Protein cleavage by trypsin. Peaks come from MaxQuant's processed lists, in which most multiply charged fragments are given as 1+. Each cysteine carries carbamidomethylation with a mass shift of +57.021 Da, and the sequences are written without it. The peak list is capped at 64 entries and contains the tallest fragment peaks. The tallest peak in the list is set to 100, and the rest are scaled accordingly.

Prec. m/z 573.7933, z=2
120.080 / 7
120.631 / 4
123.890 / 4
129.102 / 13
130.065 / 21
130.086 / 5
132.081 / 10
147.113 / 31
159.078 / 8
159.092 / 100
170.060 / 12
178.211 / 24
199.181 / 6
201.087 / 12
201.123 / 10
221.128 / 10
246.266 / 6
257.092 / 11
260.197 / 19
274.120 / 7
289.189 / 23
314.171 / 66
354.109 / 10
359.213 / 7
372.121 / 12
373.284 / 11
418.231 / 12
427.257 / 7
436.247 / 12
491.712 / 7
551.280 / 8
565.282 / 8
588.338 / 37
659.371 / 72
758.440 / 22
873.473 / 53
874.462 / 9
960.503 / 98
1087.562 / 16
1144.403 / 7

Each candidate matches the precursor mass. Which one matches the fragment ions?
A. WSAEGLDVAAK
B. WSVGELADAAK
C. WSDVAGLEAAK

Option C. Matched b and y ions: 5 for A, 6 for B and 9 for C.

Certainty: 99%
Assigned peaks:
- y1-H2O, 129.102
- y1-NH3, 130.086
- y1, 147.113
- immonium W, 159.092
- int EA, 201.087
- y2-NH3, 201.123
- b2, 274.120
- y3, 289.189
- int LEA, 314.171
- y4, 418.231
- prec-NH3++, 565.282
- y6, 588.338
- y7, 659.371
- y8, 758.440
- y9, 873.473
- y10, 960.503